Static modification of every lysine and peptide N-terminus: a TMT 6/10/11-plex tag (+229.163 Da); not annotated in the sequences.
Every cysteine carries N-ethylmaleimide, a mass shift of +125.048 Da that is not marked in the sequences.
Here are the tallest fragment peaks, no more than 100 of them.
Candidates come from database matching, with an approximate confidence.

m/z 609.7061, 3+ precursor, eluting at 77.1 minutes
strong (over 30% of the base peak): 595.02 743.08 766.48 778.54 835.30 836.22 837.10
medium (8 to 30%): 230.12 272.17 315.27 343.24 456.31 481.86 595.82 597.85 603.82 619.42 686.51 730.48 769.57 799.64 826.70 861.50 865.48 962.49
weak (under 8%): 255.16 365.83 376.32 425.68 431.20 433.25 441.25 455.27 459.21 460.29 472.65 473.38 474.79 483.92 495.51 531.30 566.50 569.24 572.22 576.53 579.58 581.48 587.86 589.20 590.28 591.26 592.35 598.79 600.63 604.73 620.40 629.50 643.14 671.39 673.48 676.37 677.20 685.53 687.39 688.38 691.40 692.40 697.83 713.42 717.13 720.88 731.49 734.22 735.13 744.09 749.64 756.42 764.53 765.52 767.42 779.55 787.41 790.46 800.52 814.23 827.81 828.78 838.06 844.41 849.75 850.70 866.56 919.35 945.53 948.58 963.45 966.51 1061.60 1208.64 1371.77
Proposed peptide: IIYFVTMTKPR
Assignment confidence: firm
Modified residues: only the fixed ones
Bond coverage: 9 of 10
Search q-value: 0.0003
Order not shown by the fragments: P10-R11
Identified fragments:
743.08 y10²⁺
778.54 b9²⁺
766.48 b4
686.51 y9²⁺
603.82 precursor-H2O³⁺
769.57 b9-H2O²⁺
962.49 y6
865.48 b5
619.42 b3
343.24 b1
456.31 b2
481.86 y6²⁺
730.48 y4
861.50 y5
315.27 a1 or y3²⁺
272.17 y2
531.30 y7²⁺
966.51 b6
767.42 b4 13C
433.25 b5²⁺
1061.60 y7
713.42 y4-NH3
963.45 y6 13C
948.58 b6-H2O
866.56 b5 13C
629.50 y3
255.16 y2-NH3
1208.64 y8
620.40 b3 13C
731.49 y4 13C
1371.77 y9

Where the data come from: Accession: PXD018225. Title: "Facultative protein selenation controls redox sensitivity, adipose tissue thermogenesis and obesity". The sample was obtained from Mus musculus. The enzyme used for digestion was trypsin. Recorded with CID fragmentation (instrument: LTQ Orbitrap Velos). The fragment scans are low resolution (about ±0.5 m/z).